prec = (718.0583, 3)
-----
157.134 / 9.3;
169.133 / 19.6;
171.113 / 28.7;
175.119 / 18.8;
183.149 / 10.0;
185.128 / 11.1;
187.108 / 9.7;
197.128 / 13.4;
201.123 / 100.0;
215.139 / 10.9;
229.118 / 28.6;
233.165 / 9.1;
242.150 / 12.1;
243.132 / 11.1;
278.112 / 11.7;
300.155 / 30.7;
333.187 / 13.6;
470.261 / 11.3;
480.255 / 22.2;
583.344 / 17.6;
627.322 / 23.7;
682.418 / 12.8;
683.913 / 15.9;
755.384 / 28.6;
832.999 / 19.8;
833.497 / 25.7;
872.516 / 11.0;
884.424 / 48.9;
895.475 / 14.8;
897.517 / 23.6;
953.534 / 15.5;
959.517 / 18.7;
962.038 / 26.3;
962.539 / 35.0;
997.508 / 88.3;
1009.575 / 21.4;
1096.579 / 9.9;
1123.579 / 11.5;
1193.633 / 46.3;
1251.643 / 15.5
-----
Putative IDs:
- VAEIGIVYNPVIEQFFSAR: high
Formula: C101H154N24O28 | Matched intensity: 53% | Protein: Inositol-1-monophosphatase (100114763, A0A7M7GAG4) | Taxon: Nasonia vitripennis
Peak identities: y1 +R 175.12, y3 +SA 333.19, y4 +F 480.26, y5 +F 627.32, y6 +Q 755.38, y7 +E 884.42, y8 +I 997.51, y9 +V 1096.58, y10 +P 1193.63, b2 +VA 171.11, b3 +E 300.16, b5 +IG 470.26, b6 +I 583.34, b7 +V 682.42, b9 +YN 959.52, internal PV-CO 169.13, internal PV 197.13, internal EI-CO 215.14, internal EI 243.13, internal YN 278.11

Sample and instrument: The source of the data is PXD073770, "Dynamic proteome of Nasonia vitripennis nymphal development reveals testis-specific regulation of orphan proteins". Organism: Nasonia vitripennis. Proteins were subjected to digestion with trypsin. Mass spectrometer used: Q Exactive HF.